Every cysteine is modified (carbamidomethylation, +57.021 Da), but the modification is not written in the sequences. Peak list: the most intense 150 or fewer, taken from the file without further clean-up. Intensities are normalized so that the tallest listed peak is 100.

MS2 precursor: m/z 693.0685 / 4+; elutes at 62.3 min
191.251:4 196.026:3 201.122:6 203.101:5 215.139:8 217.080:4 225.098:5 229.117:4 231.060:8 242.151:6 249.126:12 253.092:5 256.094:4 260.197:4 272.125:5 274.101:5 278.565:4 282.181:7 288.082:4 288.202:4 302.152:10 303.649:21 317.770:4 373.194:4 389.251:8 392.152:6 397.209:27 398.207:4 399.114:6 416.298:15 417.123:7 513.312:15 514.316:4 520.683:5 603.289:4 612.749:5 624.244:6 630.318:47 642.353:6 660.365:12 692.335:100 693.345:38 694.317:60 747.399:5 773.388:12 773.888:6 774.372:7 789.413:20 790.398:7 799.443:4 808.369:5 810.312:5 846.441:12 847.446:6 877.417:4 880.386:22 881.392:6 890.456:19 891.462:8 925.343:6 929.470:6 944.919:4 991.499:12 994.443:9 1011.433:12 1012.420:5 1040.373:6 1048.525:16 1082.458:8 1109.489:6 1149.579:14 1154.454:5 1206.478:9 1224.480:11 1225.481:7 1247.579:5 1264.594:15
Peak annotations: b2 (231.060), internal DTG-H2O (256.094), y2 (260.197), internal DTG (274.101), internal LAP (282.181), b3 (288.082), internal DLAP (397.209), b4-H2O (399.114), y3 (416.298), b4 (417.123), y4-H2O (513.312), y4-H2O 13C (514.316), b9++ (520.683), b11++ (612.749), y5-H2O (642.353), y5 (660.365), y14++ (773.388), y14++ 13C (773.888), y6 (789.413), y7 (890.456), y7 13C (891.462), b8 (925.343), y8 (991.499), b9 (1040.373), y9 (1048.525), y10 (1149.579), b11-H2O (1206.478), b11 (1224.480), b11 13C (1225.481), y11-NH3 (1247.579), y11 (1264.594)
Best hit: DN[+0.9840]GEFSHHDLAPALDTGTTEEDRLK
Certainty: fairly confident, 95%
Next best: nothing close
Chemical formula: C116H177N33O46
Calculated mass: 2768.2525 Da
Mass error: -2.8 ppm
Explained intensity: 36%
Source protein: Nuclear pore complex protein Nup107 (NUP107, P57740)
Protein positions: 647-671
Species: Homo sapiens
Precursor neutral mass: 2768.245 Da

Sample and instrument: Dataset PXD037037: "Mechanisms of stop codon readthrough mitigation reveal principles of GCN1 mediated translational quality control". Organisms in this study: Caenorhabditis elegans and Homo sapiens. Worm lysates were used for GFP-Trap or UV-crosslinked biotinylated-probe mRNA pull-down. Bound proteins were digested on-bead with the iST kit (trypsin) and measured label-free on a Q Exactive HF. Enzyme: trypsin. Run on Q Exactive HF, fragmented with HCD.